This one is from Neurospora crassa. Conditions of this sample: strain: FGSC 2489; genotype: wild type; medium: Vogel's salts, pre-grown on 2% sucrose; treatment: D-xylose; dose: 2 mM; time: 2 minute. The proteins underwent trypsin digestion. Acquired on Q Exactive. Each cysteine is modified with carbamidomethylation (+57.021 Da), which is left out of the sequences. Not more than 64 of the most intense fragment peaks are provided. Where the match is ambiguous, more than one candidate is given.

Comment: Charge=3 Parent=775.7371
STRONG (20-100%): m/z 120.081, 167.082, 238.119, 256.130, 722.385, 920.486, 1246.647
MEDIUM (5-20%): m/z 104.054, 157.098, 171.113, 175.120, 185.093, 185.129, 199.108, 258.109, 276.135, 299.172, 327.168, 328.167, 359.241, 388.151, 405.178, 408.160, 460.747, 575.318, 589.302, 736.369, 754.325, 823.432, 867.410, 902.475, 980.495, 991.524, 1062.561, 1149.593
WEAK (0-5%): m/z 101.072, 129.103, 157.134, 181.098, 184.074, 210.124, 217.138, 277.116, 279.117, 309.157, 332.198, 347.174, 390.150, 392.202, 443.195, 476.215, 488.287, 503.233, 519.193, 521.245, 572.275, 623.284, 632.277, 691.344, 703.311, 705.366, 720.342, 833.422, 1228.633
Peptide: LAFQEFMIVPSAAPTFSEALR
Confidence in the match: almost certain
Other possibilities: none in contention
Elemental formula: C108H165N25O30S | Calculated mass: 2324.1875 Da | Bonds covered: 17 of 20 | Protein's organism: Neurospora crassa | Observed mass: 2324.189 Da | Order not shown by the fragments: L1-A2, Q4-E5, A19-L20
Assignments:
101.072  imm(Q)
104.054  imm(M)
120.081  imm(F)
157.098  PS-CO internal
157.134  a2
167.082  PS-H2O internal
171.113  PT-CO internal
175.120  y1
181.098  PT-H2O internal
185.093  PS internal
185.129  b2
199.108  PT internal
238.119  PSA-H2O internal
256.130  PSA internal
258.109  QE internal
276.135  FQ internal
279.117  FM internal
327.168  PSAA internal
332.198  b3
347.174  AFQ internal
359.241  y3
390.150  EFM-H2O internal
392.202  FMI internal
405.178  FQE internal
408.160  EFM internal
460.747  y8(2+)
476.215  AFQE internal
488.287  y4
521.245  EFMI internal
572.275  b5-NH3
575.318  y5
589.302  b5
705.366  y6-NH3
722.385  y6
736.369  b6
823.432  y7
867.410  b7
902.475  y8-H2O
920.486  y8
980.495  b8
991.524  y9
1062.561  y10
1149.593  y11
1228.633  y12-H2O
1246.647  y12